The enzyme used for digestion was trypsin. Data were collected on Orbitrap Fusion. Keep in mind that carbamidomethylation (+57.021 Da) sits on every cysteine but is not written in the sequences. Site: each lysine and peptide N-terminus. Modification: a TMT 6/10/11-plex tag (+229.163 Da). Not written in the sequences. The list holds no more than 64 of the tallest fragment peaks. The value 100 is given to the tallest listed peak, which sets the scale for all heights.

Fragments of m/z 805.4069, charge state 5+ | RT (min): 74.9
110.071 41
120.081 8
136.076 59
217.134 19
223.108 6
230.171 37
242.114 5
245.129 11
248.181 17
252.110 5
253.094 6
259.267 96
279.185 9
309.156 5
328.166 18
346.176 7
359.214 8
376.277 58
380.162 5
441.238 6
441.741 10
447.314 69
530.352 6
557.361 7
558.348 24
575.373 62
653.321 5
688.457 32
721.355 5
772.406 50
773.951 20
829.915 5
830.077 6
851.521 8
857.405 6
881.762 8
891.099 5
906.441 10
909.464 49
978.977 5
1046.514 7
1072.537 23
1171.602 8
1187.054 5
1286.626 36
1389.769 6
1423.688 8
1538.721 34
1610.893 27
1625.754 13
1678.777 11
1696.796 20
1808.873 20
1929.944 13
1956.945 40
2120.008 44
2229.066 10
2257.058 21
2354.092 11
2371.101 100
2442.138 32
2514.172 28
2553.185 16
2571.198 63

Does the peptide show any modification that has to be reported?
Yes. To be listed: deamidation on N10.

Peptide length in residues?
It contains 33 residues.

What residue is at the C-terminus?
Lysine, written K.

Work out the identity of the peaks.
376.28 is y1+, 447.31 is y2+, 575.37 is y3+, 688.46 is y4+, 851.52 is y5+, 359.21 is b1+, 772.41 is b6+, 909.46 is b7+, 1072.54 is b8+, 1171.60 is b9+, 1286.63 is b10+, 1423.69 is b11+, 1538.72 is b12+, 1625.75 is b13+, 1696.80 is b14+, 1956.95 is b16+, 978.98 is b16++, 2120.01 is b17+, 2257.06 is b18+, 2371.10 is b19+, 2442.14 is b20+, 857.41 is b22+++, 557.36 is y3-H2O+, 558.35 is y3-NH3+, 1678.78 is b14-H2O+, 2354.09 is b19-NH3+, 2553.19 is b22-NH3+, 2229.07 is a18+, 217.13 is int(PF-CO), 245.13 is int(PF), 252.11 is int(HN), 253.09 is int(DH), 328.17 is int(PFT-H2O), 346.18 is int(PFT), 110.07 is imm. H, 120.08 is imm. F, 136.08 is imm. Y, 230.17 is tag ion

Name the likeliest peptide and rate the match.
EAGLGDHYVN[+0.9840]HDSALFYHNAAGVPFTASYIQAK
Match confidence: secure
Next best: none

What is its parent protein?
Protein CotJC (cotJC, Q45538), residues 89 to 121.

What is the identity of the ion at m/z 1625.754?
The ion b13+ gives the peak at m/z 1625.754; it corresponds to the first 13 residues (EAGLGDHYVNHDS), charge 1+.

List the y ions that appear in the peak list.
y1, y2, y3, y4 and y5.

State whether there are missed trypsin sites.
The peptide contains none.